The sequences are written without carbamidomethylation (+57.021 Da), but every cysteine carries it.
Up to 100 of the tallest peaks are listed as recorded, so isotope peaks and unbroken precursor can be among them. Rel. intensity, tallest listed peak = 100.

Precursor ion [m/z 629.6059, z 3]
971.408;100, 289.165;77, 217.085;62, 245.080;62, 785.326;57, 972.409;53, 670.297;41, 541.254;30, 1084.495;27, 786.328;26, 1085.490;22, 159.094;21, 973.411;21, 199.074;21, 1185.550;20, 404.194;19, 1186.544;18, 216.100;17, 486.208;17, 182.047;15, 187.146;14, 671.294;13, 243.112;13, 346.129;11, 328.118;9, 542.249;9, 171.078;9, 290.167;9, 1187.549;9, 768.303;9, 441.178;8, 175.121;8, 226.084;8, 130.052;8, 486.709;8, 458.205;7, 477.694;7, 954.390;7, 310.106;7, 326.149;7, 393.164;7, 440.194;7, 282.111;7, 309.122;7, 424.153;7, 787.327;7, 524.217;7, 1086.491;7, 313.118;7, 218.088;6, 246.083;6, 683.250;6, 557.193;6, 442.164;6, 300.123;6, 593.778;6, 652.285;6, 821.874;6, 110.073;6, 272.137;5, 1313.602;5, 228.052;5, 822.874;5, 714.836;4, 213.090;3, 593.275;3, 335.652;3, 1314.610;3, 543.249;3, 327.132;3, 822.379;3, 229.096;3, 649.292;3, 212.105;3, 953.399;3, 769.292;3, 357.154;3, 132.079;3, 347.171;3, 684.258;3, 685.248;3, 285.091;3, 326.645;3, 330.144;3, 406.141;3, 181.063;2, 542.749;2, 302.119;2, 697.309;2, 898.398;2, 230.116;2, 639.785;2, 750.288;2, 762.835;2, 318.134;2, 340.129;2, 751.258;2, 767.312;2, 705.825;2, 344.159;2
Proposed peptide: N[+0.9840]ETNNQTIWDEHDNR 0.99
Modifications: deamidation on N1 | Formula: C76H111N25O32 | Theoretical neutral mass: 1885.7827 Da | Share of listed intensity explained: 82% | Backbone bonds with an ion: 12 of 14 | Protein: Tektin-2 (TEKT2, Q9UIF3) | Location: 47-61 | Residues the ladder does not order: N1-E2
Explained peaks: 110.073 immonium H; 159.094 immonium W; 175.121 y1; 212.105 internal-QT-H2O; 216.100 internal-TN; 217.085 a2; 218.088 a2 isotope; 228.052 b2-NH3; 229.096 internal-NN; 230.116 internal-QT; 243.112 internal-NQ; 245.080 b2; 246.083 b2 isotope; 272.137 y2-NH3; 289.165 y2; 290.167 y2 isotope; 302.119 internal-WD; 318.134 a3; 326.149 internal-NQT-H2O; 326.645 y5-H2O 2+; 328.118 b3-H2O; 330.144 internal-TNN; 335.652 y5 2+; 344.159 internal-NQT; 346.129 b3; 357.154 internal-NNQ; 393.164 y6 2+; 404.194 y3; 442.164 b4-H2O; 458.205 internal-TNNQ; 477.694 y7-NH3 2+; 486.208 y7 2+; 486.709 y7 2+ isotope; 541.254 y4; 557.193 b5-NH3; 593.275 y9 2+; 652.285 y5-H2O; 670.297 y5; 671.294 y5 isotope; 685.248 b6-NH3; 762.835 y12-NH3 2+; 767.312 y6-H2O; 768.303 y6-NH3; 785.326 y6; 786.328 y6 isotope; 787.327 y6 2nd isotope; 821.874 y13 2+; 822.379 y13 2+ isotope; 822.874 y13 2+ 2nd isotope; 898.398 b8-H2O; 953.399 y7-H2O; 954.390 y7-NH3; 971.408 y7; 972.409 y7 isotope; 973.411 y7 2nd isotope; 1084.495 y8; 1085.490 y8 isotope; 1086.491 y8 2nd isotope; 1185.550 y9; 1186.544 y9 isotope; 1187.549 y9 2nd isotope; 1313.602 y10; 1314.610 y10 isotope

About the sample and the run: Origin (species): Homo sapiens. Enzymatic digestion was performed using trypsin. Fragmentation technique: HCD.